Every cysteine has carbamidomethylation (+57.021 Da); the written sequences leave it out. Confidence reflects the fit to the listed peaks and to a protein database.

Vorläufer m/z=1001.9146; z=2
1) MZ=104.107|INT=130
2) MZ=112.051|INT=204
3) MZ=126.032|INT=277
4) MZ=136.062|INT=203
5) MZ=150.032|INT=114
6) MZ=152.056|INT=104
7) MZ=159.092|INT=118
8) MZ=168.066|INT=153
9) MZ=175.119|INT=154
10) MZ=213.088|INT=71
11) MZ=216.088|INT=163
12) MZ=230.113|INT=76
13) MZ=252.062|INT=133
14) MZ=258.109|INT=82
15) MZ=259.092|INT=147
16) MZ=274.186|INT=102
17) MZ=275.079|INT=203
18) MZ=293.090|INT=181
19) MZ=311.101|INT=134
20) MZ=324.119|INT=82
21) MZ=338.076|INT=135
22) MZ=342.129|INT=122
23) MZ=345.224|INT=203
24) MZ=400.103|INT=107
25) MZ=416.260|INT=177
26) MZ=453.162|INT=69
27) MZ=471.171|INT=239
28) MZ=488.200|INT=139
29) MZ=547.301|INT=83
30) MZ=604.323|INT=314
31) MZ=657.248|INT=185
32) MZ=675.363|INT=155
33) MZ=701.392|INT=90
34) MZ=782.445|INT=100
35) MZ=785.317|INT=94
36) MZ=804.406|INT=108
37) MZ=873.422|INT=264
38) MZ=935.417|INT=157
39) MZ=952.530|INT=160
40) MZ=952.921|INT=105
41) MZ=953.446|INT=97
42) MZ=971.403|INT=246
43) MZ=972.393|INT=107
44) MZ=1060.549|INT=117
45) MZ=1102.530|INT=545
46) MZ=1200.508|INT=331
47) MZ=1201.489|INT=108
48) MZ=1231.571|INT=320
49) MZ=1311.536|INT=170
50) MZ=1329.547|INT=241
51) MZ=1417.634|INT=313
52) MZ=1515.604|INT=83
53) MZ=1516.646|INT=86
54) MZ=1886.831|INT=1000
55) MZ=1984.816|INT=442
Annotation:
175.12  y1 +R
274.19  y2 +V
345.22  y3 +A
416.26  y4 +A
547.30  y5 +M
604.32  y6 +G
675.36  y7 +A
804.41  y8 +E
971.40  y9 +S[+79.9663]
1200.51  y11 +TQ
1329.55  y12 +E
230.11  b2 +QT
488.20  b4 +EE
873.42  y9-H3PO4
1102.53  y11-H3PO4
1231.57  y12-H3PO4
1311.54  y12-H2O
1417.63  y13-H3PO4
213.09  b2-NH3
342.13  b3-NH3
471.17  b4-NH3
657.25  b5-NH3
785.32  b6-H2O
952.92  precursor-H3PO4++
258.11  internal-EAG
259.09  internal-EE
159.09  immonium W
Ranking:
1. QTEEWETQS[+79.9663]EAGMAAVR	very strong
Chemical formula: C79H124N23O34PS
Monoisotopic mass: 2001.8139 Da
Precursor mass error: +0.4 ppm
Share of listed intensity explained: 51%
Bonds covered: 13 of 16
From protein: Rootletin-like coiled-coil domain-containing protein (A0A913X998)
Residues the ladder does not order: Q1-T2, T7-Q8

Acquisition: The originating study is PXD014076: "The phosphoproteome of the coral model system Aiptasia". Sample from Exaiptasia diaphana. Recorded for this sample: material: whole anemones; extract: TiO2 phosphopeptide enrichment after high pH fractionation. Proteolysis: trypsin. The peak lists were processed by MaxQuant, which moves fragments of known charge to their 1+ m/z.